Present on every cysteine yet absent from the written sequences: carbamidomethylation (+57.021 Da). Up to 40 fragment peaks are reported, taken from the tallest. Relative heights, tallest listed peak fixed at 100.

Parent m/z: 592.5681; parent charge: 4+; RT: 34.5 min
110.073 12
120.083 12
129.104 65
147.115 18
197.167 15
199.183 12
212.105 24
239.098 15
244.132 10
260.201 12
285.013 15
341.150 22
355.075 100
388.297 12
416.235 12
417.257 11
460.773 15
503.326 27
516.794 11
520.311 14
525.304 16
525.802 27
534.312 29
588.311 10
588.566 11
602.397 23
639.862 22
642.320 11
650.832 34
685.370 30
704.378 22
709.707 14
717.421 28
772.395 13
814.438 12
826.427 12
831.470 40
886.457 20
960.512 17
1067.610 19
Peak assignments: 110.073 -> H immonium, 120.083 -> F immonium, 129.104 -> y1-H2O, 147.115 -> y1, 212.105 -> internal-PN, 244.132 -> internal-DK, 260.201 -> y2, 341.150 -> internal-PNE, 388.297 -> y3, 416.235 -> y7 2+, 417.257 -> b7 2+, 460.773 -> b8 2+, 503.326 -> y4, 525.304 -> b9-H2O 2+, 525.802 -> b9-NH3 2+, 534.312 -> b9 2+, 588.311 -> precursor-NH3 4+, 588.566 -> precursor-NH3 4+ isotope, 602.397 -> y5, 639.862 -> b11 2+, 642.320 -> y11-NH3 2+, 650.832 -> y11 2+, 704.378 -> b12 2+, 717.421 -> y6, 814.438 -> y7-NH3, 831.470 -> y7, 960.512 -> y8, 1067.610 -> b9
Best match: KILVNHQSFPNEENDVDKIK (0.99)
Elemental formula: C104H167N29O34
Intensity explained: 68%
Precursor neutral mass: 2366.243 Da
Order not fixed by the main ion series: K1-Q7, P10-N11

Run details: Source species: Homo sapiens. Fragmentation was done with HCD.